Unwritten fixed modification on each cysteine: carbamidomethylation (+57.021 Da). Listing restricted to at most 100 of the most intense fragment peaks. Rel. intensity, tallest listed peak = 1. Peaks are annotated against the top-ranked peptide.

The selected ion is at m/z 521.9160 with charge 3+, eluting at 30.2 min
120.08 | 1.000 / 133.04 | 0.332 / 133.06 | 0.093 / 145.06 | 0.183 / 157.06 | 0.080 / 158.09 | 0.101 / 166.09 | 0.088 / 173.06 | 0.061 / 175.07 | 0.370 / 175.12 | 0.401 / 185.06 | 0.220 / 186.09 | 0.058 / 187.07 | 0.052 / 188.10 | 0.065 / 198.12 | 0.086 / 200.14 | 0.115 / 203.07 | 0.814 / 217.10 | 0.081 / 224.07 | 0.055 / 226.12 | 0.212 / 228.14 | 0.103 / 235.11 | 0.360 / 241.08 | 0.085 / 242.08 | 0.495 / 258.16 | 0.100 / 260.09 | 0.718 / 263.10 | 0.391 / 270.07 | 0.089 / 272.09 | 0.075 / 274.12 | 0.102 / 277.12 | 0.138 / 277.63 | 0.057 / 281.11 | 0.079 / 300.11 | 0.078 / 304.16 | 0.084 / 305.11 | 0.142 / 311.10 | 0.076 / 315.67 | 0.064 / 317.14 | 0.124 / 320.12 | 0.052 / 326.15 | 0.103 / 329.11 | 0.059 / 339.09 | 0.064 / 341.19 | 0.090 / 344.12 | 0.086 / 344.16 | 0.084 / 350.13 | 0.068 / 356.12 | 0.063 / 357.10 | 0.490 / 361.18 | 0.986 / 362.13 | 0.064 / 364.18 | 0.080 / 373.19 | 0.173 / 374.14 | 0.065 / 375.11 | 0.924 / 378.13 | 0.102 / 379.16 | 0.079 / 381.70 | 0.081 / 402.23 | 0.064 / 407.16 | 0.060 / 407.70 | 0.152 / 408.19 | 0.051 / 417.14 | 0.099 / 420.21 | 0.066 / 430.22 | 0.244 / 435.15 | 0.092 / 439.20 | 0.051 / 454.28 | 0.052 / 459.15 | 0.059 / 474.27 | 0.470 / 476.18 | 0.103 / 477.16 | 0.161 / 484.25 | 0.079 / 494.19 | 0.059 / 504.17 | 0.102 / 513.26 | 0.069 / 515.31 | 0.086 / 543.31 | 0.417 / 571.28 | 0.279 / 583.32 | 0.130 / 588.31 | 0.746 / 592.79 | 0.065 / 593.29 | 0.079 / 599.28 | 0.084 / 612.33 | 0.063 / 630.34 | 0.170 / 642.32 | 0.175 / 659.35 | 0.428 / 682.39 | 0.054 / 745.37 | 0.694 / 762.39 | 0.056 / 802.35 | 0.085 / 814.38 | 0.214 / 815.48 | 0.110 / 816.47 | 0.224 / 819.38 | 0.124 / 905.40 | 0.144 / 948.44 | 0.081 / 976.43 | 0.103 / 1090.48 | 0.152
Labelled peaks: 175.12 -> y1; 304.16 -> y2; 361.18 -> y3; 474.27 -> y4; 588.31 -> y5; 659.35 -> y6; 819.38 -> y7; 317.14 -> b2; 430.22 -> b3; 543.31 -> b4; 630.34 -> b5; 315.67 -> b5²⁺; 745.37 -> b6; 373.19 -> b6²⁺; 905.40 -> b7; 976.43 -> b8; 1090.48 -> b9; 158.09 -> y1-NH3; 344.16 -> y3-NH3; 571.28 -> y5-NH3; 642.32 -> y6-NH3; 802.35 -> y7-NH3; 300.11 -> b2-NH3; 612.33 -> b5-H2O; 364.18 -> b6-H2O²⁺; 133.04 -> a1; 402.23 -> a3; 515.31 -> a4; 948.44 -> a8
Best match: CRLLSDCANIGER
Estimated probability: 0.99
Formula: C61H106N22O22S2; Monoisotopic mass: 1562.7293 Da; Precursor error: -2.0 ppm; Explained intensity: 38%; Cleavages seen: 11 of 12; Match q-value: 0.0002; Source protein: Beta-crystallin A2 (CRYBA2, P26444); Species: Bos taurus; Observed mass: 1562.726 Da; Order not shown by the fragments: C1-R2

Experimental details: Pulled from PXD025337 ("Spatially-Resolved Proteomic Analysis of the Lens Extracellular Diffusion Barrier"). Taxonomy: Bos taurus. The sample: material: lens cortex (laser capture microdissected). The proteins had been digested by trypsin. Precursors were fragmented using HCD; instrument: Q Exactive Plus.